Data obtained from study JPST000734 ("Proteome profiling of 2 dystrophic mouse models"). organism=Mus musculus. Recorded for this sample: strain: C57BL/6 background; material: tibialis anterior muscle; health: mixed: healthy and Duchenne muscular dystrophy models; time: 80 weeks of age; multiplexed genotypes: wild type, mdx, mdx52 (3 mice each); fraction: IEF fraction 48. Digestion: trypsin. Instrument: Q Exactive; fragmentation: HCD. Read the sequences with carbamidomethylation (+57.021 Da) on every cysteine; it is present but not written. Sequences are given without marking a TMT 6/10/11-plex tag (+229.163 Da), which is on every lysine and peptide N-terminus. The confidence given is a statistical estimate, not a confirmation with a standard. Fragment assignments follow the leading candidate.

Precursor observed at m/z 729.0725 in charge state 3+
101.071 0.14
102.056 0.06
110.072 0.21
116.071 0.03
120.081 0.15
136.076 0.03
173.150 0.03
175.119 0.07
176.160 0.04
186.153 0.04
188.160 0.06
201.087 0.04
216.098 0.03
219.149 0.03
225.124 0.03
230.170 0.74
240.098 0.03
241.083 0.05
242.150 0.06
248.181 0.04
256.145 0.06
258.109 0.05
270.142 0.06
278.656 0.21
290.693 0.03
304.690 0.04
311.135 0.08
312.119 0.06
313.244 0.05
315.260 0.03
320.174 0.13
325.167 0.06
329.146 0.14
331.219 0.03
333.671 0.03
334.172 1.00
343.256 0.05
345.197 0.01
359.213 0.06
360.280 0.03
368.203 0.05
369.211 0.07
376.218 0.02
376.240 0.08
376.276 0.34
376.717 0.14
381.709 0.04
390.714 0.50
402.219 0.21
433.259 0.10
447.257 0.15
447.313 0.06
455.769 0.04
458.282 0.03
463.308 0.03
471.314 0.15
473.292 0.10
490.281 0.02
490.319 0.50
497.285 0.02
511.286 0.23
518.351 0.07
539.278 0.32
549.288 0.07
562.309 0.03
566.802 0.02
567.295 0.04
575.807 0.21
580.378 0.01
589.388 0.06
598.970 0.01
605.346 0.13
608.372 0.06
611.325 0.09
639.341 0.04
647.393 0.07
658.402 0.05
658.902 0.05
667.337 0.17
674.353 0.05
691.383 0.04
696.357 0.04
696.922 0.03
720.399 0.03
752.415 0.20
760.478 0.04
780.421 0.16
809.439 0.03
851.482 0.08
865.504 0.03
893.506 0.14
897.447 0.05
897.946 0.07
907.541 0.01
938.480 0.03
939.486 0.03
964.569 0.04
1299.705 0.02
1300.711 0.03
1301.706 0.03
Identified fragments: {"y1": 376.276, "y2": 490.319, "y3": 605.346, "y4": 752.415, "y5": 851.482, "y6": 964.569, "b2": 402.219, "b3": 539.278, "b3^2+": 270.142, "b4": 667.337, "b4^2+": 334.172, "b5": 780.421, "b5^2+": 390.714, "b6": 893.506, "b6^2+": 447.257, "b7^2+": 511.286, "b8^2+": 575.807, "b9^2+": 611.325, "y2-NH3": 473.292, "b4-H2O^2+": 325.167, "b5-H2O^2+": 381.709, "b8-H2O^2+": 566.802, "b8-NH3^2+": 567.295, "a4": 639.341, "a6": 865.504, "EA internal": 201.087, "QE-H2O internal": 240.098, "QL internal": 242.150, "QE internal": 258.109, "QEA-H2O internal": 311.135, "QEA internal": 329.146, "imm Q": 101.071, "imm E": 102.056, "imm H": 110.072, "imm F": 120.081, "cleaved tag": 230.170}
Rank 1: GDHQLIQEALVFDNK
Probability correct: 0.99
Mods: only the fixed ones
Formula: C92[13C]8H159N23[15N]2O29
Monoisotopic mass: 2184.1945 Da
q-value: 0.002
Protein match: Alpha-actinin-2 (Actn2, Q9JI91)
Taxon: Mus musculus
Precursor neutral mass: 2184.196 Da
Termini: one end was not made by the enzyme
Residues whose order the peaks leave open: G1-D2